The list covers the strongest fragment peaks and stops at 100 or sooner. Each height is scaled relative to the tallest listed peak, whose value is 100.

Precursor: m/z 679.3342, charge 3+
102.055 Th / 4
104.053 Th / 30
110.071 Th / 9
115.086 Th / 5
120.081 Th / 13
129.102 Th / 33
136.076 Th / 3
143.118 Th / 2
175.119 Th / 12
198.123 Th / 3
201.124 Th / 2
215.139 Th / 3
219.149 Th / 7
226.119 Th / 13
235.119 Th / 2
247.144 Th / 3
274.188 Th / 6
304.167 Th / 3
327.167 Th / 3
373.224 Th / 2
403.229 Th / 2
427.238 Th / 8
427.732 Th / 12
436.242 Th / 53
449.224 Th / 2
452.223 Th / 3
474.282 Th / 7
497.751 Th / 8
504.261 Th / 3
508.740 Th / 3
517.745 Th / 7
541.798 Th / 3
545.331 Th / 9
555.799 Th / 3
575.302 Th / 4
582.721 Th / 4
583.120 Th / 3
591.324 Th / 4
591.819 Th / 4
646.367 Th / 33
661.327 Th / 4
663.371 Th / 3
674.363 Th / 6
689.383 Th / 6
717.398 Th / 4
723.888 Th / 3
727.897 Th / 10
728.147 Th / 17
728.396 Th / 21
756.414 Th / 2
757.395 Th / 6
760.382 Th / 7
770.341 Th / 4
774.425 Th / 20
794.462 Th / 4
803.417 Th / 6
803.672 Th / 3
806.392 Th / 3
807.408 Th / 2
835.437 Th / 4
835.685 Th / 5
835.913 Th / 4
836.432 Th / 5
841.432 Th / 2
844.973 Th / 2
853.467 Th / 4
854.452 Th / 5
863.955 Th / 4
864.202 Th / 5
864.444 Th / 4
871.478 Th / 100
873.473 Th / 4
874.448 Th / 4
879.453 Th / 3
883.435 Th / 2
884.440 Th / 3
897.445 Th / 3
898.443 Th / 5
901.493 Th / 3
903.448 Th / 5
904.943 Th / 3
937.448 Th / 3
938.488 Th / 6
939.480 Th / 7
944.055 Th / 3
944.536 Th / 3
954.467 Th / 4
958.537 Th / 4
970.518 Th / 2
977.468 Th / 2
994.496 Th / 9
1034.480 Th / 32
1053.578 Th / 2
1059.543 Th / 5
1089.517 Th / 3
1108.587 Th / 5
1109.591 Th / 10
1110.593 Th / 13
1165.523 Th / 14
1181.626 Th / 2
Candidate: MPFKAVEACGMPQTAWLR
Probability: 0.99
Modified residues: none
Calculated mass: 2034.9842 Da
Precursor mass error: -1.7 ppm
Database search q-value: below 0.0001
From protein: 4-alpha-glucanotransferase (Amuc_1621, B2ULZ7)
Residues: 555-572
Observed mass: 2034.981 Da
Residues whose order the peaks leave open: M1-K4, T14-A15, W16-L17
Peak assignments: 102.055 is E immonium | 104.053 is M immonium | 120.081 is F immonium | 175.119 is y1 | 198.123 is internal-PQ-CO | 226.119 is internal-PQ | 327.167 is internal-PQT | 373.224 is internal-PFK | 427.238 is y7-H2O(2+) | 427.732 is y7-NH3(2+) | 436.242 is y7(2+) | 474.282 is y3 | 504.261 is b4 | 508.740 is b10-H2O(2+) | 517.745 is b10(2+) | 575.302 is b5 | 646.367 is y5 | 674.363 is b6 | 756.414 is y6-H2O | 757.395 is y6-NH3 | 774.425 is y6 | 803.417 is b7 | 853.467 is y7-H2O | 854.452 is y7-NH3 | 871.478 is y7 | 874.448 is b8 | 977.468 is b9 | 1034.480 is b10 | 1059.543 is y9 | 1165.523 is b11

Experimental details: Taxon: Akkermansia muciniphila ATCC BAA-835. Recorded for this sample: strain: MucT (ATCC BAA-835); material: cells; medium: basal medium; treatment: vehicle control; time: 12 h. Digestion was done with trypsin. The peptide ions were fragmented by HCD; the mass spectrometer was Orbitrap Exploris 480.